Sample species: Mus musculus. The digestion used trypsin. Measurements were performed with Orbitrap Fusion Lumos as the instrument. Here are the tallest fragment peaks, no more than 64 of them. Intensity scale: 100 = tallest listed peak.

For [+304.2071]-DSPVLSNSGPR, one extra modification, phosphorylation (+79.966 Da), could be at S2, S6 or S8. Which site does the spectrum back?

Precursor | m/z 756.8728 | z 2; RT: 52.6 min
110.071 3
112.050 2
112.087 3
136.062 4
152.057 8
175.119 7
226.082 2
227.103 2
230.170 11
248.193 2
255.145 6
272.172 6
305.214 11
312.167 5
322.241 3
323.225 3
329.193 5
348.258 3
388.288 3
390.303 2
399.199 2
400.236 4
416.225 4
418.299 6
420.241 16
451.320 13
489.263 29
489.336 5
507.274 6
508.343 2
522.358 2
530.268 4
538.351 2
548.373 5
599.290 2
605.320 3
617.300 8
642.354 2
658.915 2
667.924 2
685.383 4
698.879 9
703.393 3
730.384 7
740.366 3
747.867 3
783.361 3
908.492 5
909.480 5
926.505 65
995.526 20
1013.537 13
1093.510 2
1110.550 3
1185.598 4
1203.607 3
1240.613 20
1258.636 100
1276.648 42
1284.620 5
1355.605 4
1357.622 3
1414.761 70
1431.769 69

The modification lies on S2, hence [+304.2071]-DS[+79.9663]PVLSNSGPR. The site that agrees with y6 at 617.300, y7 at 730.384 and y9 at 926.505 is S2 and not S6. The fragment evidence, y6 at 617.300, y7 at 730.384 and y9 at 926.505, agrees with S2 but not with S8.

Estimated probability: 0.99
Identified fragments: [(112.087, "imm(R-NH3)"), (175.119, "y1"), (255.145, "y2-NH3"), (272.172, "y2"), (305.214, "intact tag"), (312.167, "y3-NH3"), (329.193, "y3"), (399.199, "y4-NH3"), (416.225, "y4"), (420.241, "b1"), (489.263, "b2-H3PO4"), (530.268, "y5"), (599.290, "y6-H2O"), (617.300, "y6"), (685.383, "b4-H3PO4"), (730.384, "y7"), (747.867, "precursor-H2O 2+"), (783.361, "b4"), (908.492, "y9-H2O"), (909.480, "y9-NH3"), (926.505, "y9"), (995.526, "y10-H3PO4"), (1093.510, "y10")]